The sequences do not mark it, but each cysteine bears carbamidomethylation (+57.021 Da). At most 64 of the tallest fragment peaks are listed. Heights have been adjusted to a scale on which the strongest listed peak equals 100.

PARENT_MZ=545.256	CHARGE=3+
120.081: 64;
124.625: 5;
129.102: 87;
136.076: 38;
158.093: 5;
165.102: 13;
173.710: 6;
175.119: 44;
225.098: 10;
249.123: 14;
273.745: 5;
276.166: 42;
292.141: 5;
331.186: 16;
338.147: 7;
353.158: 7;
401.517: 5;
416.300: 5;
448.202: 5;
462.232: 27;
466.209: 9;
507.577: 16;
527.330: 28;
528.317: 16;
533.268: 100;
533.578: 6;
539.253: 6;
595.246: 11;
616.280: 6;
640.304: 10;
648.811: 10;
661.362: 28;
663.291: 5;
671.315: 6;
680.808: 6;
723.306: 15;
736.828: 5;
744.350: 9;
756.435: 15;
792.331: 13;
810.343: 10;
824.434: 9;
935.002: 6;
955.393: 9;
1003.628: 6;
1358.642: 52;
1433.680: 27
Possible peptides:
1. [Acetyl]-ASHQEQSYKAGETR (almost certain, 99%)
Backbone bonds with an ion: 12 of 13 | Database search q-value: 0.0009 | Protein: Late embryogenesis abundant protein 7 (LEA7, Q96270) | Location: 2-15 | Protein's organism: Arabidopsis thaliana | Observed mass: 1632.746 Da | Order not fixed by the main ion series: G11-E12
Peaks accounted for: y5 at 533.268 | y1 at 175.119 | y2 at 276.166 | immonium Y at 136.076 | y6 at 661.362 | y4 at 462.232 | y12 at 1433.680 | y6^2+ at 331.186 | y13^3+ at 507.577 | b6 at 723.306 | b7-H2O at 792.331 | b5 at 595.246 | int SH at 225.098 | y11^2+ at 648.811 | b7 at 810.343 | y11-NH3^2+ at 640.304 | b8-H2O at 955.393 | y7 at 824.434 | b4 at 466.209 | b6-H2O^2+ at 353.158 | b3 at 338.147 | prec-H2O^3+ at 539.253 | b4-H2O at 448.202 | y1-NH3 at 158.093

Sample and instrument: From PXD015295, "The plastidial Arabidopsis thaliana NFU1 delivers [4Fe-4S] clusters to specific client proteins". This sample is of Arabidopsis thaliana origin. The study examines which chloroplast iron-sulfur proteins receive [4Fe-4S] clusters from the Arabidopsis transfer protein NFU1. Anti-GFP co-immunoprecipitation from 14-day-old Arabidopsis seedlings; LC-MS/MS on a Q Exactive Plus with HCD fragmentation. Protease for the digest: trypsin. Peaks come from MaxQuant's processed lists, in which most multiply charged fragments are given as 1+.